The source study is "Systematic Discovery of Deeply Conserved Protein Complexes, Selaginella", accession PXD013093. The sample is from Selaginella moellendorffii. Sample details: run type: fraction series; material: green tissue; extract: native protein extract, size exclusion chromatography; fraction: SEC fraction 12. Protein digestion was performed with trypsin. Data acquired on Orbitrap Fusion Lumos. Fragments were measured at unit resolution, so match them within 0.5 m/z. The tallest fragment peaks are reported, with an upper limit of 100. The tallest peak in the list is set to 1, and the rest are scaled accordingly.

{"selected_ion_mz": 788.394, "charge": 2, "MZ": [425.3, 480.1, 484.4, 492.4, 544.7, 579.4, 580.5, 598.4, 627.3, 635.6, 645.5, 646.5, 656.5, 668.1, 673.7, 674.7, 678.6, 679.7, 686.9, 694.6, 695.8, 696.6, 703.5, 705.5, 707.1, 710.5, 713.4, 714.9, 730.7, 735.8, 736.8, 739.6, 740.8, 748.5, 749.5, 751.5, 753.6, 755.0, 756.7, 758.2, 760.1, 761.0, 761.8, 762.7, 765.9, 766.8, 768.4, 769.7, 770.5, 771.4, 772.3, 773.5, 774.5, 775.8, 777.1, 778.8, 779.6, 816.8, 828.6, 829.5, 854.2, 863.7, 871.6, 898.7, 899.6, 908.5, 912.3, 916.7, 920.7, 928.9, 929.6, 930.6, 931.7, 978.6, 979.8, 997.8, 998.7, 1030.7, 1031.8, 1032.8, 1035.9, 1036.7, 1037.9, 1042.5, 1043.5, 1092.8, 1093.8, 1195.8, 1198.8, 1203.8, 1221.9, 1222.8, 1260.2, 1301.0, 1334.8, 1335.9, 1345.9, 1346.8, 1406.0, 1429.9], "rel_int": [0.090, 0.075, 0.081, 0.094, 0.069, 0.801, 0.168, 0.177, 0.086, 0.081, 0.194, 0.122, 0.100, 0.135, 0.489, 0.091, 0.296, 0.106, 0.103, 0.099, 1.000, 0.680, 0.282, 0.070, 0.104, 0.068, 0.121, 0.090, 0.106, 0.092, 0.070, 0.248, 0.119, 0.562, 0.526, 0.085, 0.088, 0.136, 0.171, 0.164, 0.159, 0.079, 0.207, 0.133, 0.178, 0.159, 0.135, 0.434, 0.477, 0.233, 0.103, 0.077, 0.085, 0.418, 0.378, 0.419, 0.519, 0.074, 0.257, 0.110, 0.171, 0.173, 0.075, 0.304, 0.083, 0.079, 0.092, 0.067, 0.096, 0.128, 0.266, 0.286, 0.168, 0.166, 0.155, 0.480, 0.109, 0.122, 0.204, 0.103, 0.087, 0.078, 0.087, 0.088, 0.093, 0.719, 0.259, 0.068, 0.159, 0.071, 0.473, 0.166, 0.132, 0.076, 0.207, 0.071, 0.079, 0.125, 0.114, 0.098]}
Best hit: VAALEGDELVSTDEK [99%]
Calculated monoisotopic mass: 1574.7675 Da
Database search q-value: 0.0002
Protein: Peptidase S26 domain-containing protein (SELMODRAFT_272208, D8T794)
Fragment annotation:
- 484.4: b5
- 492.4: y4
- 579.4: y5
- 580.5: y5 13C
- 656.5: b7
- 668.1: y12^2+
- 678.6: y6
- 679.7: y6 13C
- 703.5: y13^2+
- 779.6: precursor-H2O^2+
- 898.7: b9
- 899.6: b9 13C
- 920.7: y8
- 997.8: b10
- 998.7: b10 13C
- 1092.8: y10
- 1093.8: y10 13C
- 1203.8: y11-H2O
- 1221.9: y11
- 1222.8: y11 13C
- 1301.0: b13
- 1334.8: y12
- 1335.9: y12 13C
- 1429.9: b14